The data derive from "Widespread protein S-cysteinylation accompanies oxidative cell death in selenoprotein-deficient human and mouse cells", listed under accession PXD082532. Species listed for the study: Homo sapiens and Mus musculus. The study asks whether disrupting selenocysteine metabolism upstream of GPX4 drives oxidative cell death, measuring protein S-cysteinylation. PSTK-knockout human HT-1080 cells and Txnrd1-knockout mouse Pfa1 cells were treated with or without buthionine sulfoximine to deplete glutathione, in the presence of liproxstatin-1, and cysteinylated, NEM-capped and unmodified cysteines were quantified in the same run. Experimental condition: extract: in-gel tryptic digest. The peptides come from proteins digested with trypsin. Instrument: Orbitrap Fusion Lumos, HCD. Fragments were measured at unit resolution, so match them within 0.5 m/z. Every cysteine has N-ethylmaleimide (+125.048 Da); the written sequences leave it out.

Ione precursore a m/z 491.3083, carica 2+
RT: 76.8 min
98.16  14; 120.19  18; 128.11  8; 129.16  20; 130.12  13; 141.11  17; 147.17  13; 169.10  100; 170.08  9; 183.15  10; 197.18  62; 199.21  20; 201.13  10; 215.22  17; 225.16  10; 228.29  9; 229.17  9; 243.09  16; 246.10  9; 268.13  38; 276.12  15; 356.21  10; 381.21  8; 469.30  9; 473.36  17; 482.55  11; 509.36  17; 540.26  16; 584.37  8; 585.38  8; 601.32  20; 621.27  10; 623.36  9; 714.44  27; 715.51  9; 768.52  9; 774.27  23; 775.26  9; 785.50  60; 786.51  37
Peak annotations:
| m/z | ion |
|---|---|
| 147.17 | y1 |
| 246.10 | y2 |
| 473.36 | y4 |
| 601.32 | y5 |
| 714.44 | y6 |
| 785.50 | y7 |
| 197.18 | b2 |
| 268.13 | b3 |
| 381.21 | b4 |
| 509.36 | b5 |
| 623.36 | b6 |
| 129.16 | y1-H2O |
| 229.17 | y2-NH3 |
| 584.37 | y5-NH3 |
| 768.52 | y7-NH3 |
| 98.16 | a1 |
| 169.10 | a2 |
| 482.55 | precursor-H2O++ |
| 715.51 | y6 13C |
| 786.51 | y7 13C |
Possible sequences: {"[+26.0157]-VAALQNLVK": "highly likely, 90%"}
Modifications: an acetaldehyde adduct on the N-terminus
Calculated mass: 980.6019 Da
Error: +0.2 ppm
Matched intensity: 66%
Backbone bonds with an ion: 7 of 8
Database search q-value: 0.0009
Observed mass: 980.602 Da